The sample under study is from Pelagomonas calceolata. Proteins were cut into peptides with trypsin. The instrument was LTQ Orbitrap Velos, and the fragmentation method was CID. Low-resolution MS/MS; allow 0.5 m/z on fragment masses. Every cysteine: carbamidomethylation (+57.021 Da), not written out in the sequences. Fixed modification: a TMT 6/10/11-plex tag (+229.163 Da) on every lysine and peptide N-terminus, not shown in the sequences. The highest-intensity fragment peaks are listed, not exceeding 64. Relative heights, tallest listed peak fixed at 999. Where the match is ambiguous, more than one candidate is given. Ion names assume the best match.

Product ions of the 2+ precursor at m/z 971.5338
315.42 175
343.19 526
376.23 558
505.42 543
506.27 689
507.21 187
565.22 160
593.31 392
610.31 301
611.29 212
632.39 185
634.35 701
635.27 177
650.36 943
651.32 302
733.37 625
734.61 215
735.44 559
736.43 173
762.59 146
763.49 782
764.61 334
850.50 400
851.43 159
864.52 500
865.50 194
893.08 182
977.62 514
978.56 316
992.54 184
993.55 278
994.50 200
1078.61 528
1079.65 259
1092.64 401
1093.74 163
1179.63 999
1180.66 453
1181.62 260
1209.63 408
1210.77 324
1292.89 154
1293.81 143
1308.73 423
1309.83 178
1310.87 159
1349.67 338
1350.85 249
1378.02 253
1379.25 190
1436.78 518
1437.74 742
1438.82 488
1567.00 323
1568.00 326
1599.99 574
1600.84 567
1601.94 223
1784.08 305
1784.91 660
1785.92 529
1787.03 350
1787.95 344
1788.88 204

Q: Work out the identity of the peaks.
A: a1 315.42, b1 343.19, y1 376.23, y2 505.42, b2 506.27, b2 isotope 507.21, b3 593.31, b4-H2O 632.39, y3 634.35, y3 isotope 635.27, b4 650.36, b4 isotope 651.32, y4 733.37, a5 735.44, b5 763.49, b5 isotope 764.61, b6 850.50, b6 isotope 851.43, y5 864.52, y5 isotope 865.50, y6 977.62, y6 isotope 978.56, b8 1078.61, b8 isotope 1079.65, y7 1092.64, y7 isotope 1093.74, y8 1179.63, y8 isotope 1180.66, b9 1209.63, b9 isotope 1210.77, y9 1292.89, y9 isotope 1293.81, b10 1308.73, b10 isotope 1309.83, y10 1349.67, y10 isotope 1350.85, y11 1436.78, b11 1437.74, b11 isotope 1438.82, y12 1599.99, y12 isotope 1600.84

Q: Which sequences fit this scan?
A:
#1 LYSGISDLMVEEK: 0.99

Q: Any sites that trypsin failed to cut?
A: Zero missed sites.

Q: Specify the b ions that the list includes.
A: b1, b2, b3, b4, b5, b6, b8, b9, b10 and b11.

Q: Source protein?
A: Arginine kinase (PECAL_5P20160, A0A8J2X1S0), residues 426 to 438.